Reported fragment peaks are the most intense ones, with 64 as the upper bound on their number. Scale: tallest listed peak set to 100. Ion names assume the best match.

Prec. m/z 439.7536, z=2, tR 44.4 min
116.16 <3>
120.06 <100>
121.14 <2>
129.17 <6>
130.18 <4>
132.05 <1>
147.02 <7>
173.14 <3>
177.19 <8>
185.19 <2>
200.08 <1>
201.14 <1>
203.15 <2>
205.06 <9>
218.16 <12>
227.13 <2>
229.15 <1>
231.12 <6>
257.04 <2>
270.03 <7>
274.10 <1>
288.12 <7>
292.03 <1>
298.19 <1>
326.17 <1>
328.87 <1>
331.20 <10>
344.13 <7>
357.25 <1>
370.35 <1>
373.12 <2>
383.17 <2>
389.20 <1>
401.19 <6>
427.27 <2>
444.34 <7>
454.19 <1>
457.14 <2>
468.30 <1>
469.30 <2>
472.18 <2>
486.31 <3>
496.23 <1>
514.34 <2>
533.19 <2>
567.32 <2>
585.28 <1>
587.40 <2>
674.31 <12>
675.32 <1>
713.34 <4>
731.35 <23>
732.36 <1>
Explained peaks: y1 +K = 147.02; y2 +A = 218.16; y3 +L = 331.20; y4 +L = 444.34; y5 +E[Methyl] = 587.40; y6 +S = 674.31; y7 +G = 731.35; b2 +FG = 205.06; y1-H2O = 129.17; y7-H2O = 713.34; a2 = 177.19; y6 iso1 = 675.32
Candidate sequences: {"FGSE[Methyl]LLAK": "90%"}
Modified residues: methylation on E4 | Chemical formula: C41H67N9O12 | Bond coverage: 7 of 7 | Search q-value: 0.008 | Order not fixed by the main ion series: none

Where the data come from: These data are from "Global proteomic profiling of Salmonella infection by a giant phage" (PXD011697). The sample was obtained from Salmonella phage SPN3US. Proteins were proteolysed with trypsin. Source instrument: Orbitrap Fusion Lumos. Fragment masses are of low resolution, good to about 0.5 m/z.